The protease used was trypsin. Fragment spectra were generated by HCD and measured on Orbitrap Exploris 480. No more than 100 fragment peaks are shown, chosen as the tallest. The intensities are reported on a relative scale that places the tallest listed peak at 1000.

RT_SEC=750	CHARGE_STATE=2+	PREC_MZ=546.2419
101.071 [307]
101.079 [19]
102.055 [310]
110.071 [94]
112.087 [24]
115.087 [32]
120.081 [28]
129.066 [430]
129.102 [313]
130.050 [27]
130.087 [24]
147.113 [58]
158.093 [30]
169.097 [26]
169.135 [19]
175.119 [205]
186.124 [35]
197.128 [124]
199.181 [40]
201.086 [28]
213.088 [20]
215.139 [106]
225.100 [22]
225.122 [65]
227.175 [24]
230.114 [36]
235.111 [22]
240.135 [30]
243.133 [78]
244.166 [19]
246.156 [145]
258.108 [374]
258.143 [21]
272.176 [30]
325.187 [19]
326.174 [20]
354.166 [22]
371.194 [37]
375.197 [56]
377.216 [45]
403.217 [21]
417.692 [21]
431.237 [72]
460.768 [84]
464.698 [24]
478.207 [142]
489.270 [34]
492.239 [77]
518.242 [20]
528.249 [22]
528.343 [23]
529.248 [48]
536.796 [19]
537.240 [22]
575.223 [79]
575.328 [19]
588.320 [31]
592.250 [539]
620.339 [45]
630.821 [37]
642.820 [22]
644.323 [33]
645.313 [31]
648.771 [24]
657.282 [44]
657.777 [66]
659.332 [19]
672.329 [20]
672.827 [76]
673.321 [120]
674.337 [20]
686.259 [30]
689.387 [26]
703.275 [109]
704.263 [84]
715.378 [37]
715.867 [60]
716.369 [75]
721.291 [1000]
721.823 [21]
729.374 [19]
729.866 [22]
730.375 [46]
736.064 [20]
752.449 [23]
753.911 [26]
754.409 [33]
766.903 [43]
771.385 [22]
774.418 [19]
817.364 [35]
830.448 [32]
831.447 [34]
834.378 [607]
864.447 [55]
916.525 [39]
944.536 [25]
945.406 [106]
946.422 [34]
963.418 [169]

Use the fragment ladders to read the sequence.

Precursor at m/z 546.2419 and 2+, hence neutral mass 1090.469 Da.

The y ladder begins at 19.018 (water plus a proton) and is read from the C-terminus:
y1 175.119: +156.101 = R
y2 246.156: +71.037 = A
y3 375.197: +129.041 = E
y4 478.207: +103.010 = C
y5 592.250: +114.043 = N
y6 721.291: +129.041 = E
y7 834.378: +113.087 = L/I
y8 963.418: +129.040 = E
Beyond the last y ion, up to the whole peptide (MH+): 128.06 = possibly Q, or A + G (order not shown)

The b ladder begins at 1.007 (a proton) and is read from the N-terminus:
b(n) 129.066: +128.059 = possibly Q, or A + G (order not shown)
b(n) 258.108: +129.042 = E
b(n) 371.194: +113.086 = L/I

What the steps support is <gap 128.059>ELENCEAR; they leave the rest open. L is written for L/I.

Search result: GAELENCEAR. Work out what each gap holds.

128.059 Da is GA, whose residues add up to 128.059.
Calculated mass 1090.471 Da; observed 1090.469 Da.

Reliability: 0.99
Annotated peaks: 175.119 [y1], 246.156 [y2], 375.197 [y3], 478.207 [y4], 592.250 [y5], 721.291 [y6], 834.378 [y7], 417.692 [y7^2], 963.418 [y8], 129.066 [b2], 258.108 [b3], 371.194 [b4], 158.093 [y1-NH3], 575.223 [y5-NH3], 703.275 [y6-H2O], 704.263 [y6-NH3], 945.406 [y8-H2O], 101.071 [a2], 230.114 [a3], 537.240 [precursor-H2O^2], 201.086 [int AE], 215.139 [int EL-CO], 225.122 [int EL-H2O], 243.133 [int EL], 102.055 [immonium E], 112.087 [immonium R-NH3]